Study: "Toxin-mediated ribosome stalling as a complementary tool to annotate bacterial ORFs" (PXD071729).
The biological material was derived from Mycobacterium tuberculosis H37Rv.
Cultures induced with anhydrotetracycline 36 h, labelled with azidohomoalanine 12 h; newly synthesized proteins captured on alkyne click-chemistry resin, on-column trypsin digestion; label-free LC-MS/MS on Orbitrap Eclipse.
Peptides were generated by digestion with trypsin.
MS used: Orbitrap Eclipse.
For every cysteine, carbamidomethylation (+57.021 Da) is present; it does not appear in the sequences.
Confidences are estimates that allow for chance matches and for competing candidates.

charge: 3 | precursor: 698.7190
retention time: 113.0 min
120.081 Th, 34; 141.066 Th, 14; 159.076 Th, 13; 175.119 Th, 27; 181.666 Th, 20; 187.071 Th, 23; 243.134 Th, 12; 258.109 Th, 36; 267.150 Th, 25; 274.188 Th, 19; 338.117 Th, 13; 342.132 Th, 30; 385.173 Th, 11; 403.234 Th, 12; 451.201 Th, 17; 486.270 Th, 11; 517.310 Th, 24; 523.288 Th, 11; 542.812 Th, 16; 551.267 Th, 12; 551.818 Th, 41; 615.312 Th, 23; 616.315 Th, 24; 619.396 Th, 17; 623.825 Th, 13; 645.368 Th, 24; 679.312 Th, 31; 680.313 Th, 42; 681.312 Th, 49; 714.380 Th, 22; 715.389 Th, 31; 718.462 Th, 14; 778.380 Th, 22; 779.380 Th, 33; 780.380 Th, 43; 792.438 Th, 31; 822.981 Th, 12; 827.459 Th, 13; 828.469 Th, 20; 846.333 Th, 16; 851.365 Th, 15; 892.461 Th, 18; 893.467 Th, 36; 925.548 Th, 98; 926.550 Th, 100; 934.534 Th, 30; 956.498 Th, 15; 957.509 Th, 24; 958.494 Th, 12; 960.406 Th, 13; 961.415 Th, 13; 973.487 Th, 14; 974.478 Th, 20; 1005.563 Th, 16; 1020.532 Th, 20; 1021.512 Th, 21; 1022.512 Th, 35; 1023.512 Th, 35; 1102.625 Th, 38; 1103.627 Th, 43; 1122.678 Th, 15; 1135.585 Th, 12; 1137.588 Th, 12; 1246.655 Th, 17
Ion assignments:
y1 +R 175.119
y8 925.548
b2 +M[Oxidation]W[Trp->Kynurenin] 338.117
b3 +L 451.201
b8 973.487
y8 isotope 926.550
Candidate peptides:
1. M[Oxidation]W[Trp->Kynurenin]LPPLTNPVPLNELIAR (confidence 30%)
Observed mass: 2093.135 Da